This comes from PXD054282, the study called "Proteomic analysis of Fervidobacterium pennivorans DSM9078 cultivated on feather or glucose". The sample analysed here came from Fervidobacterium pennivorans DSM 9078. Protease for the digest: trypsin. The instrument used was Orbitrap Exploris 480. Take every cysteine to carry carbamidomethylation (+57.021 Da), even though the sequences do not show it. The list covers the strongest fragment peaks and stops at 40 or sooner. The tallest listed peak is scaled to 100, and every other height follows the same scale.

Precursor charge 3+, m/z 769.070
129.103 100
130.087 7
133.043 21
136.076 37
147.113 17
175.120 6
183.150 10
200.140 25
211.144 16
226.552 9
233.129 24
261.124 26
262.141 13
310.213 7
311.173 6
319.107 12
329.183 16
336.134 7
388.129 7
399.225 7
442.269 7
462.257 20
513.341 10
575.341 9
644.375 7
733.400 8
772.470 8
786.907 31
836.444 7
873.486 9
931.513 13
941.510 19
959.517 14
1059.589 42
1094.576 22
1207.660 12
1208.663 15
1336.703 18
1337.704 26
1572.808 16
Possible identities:
1) YPYPLVPKEDAEMKELVQR - 0.90
Molecular formula: C105H165N25O31S
Monoisotopic mass: 2304.1824 Da
Share of listed intensity explained: 29%
Bonds covered: 7 of 18
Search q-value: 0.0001
Taxon: Fervidobacterium pennivorans
Measured neutral mass: 2304.188 Da
Order not fixed by the main ion series: Y1-P2, P4-L5, P7-M13, E15-Q18
Labelled peaks:
129.103 100 unknown
130.087 7 unknown
133.043 21 unknown
136.076 37 Imm-Y
147.113 17 unknown
175.120 6 y1
183.150 10 unknown
200.140 25 unknown
211.144 16 unknown
226.552 9 unknown
233.129 24 a2
261.124 26 b2
262.141 13 unknown
310.213 7 int PLV
311.173 6 unknown
319.107 12 unknown
329.183 16 unknown
336.134 7 unknown
388.129 7 unknown
399.225 7 unknown
442.269 7 unknown
462.257 20 unknown
513.341 10 unknown
575.341 9 unknown
644.375 7 y5
733.400 8 b6
772.470 8 y6
786.907 31 y13^2+
836.444 7 y14^2+
873.486 9 unknown
931.513 13 unknown
941.510 19 y16^2+
959.517 14 unknown
1059.589 42 unknown
1094.576 22 unknown
1207.660 12 unknown
1208.663 15 unknown
1336.703 18 unknown
1337.704 26 unknown
1572.808 16 y13